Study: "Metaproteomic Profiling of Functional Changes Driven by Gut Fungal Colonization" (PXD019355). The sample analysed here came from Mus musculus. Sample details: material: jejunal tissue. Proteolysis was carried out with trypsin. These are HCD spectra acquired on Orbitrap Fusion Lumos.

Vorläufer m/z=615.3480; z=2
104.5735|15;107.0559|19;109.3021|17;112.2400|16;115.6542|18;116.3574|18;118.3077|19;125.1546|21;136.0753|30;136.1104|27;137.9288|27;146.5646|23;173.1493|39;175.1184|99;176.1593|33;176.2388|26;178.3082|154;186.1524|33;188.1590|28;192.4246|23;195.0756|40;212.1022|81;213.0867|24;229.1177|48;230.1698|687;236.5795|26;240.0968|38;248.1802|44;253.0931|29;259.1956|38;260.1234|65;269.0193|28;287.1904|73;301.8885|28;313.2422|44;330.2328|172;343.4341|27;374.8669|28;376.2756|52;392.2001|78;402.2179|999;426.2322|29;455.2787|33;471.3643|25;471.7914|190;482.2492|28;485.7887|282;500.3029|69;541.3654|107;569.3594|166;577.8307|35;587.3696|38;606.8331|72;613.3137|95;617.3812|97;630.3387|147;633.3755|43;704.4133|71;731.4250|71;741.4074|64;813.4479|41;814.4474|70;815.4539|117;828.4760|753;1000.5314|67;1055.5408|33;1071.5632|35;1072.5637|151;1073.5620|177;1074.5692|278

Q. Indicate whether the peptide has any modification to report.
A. Yes, it has a TMT 6/10/11-plex tag on the N-terminus and a TMT 6/10/11-plex tag on K5.

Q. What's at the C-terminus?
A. G, glycine.

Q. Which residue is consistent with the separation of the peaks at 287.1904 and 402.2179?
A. They sit 115.0275 apart, and that matches aspartate (D) (residue mass 115.0269).

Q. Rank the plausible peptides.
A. [TMT6plex]-GDPNK[TMT6plex]PSG
Probability: 99%

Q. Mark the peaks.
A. 230.1698 -> whole tag, 259.1956 -> a(1), 260.1234 -> y(3), 287.1904 -> b(1), 402.2179 -> b(2), 485.7887 -> b(5)++, 569.3594 -> int. PNK[TMT6plex], 577.8307 -> b(7)++, 606.8331 -> precursor-NH3++, 613.3137 -> b(4), 617.3812 -> y(4), 731.4250 -> y(5), 828.4760 -> y(6)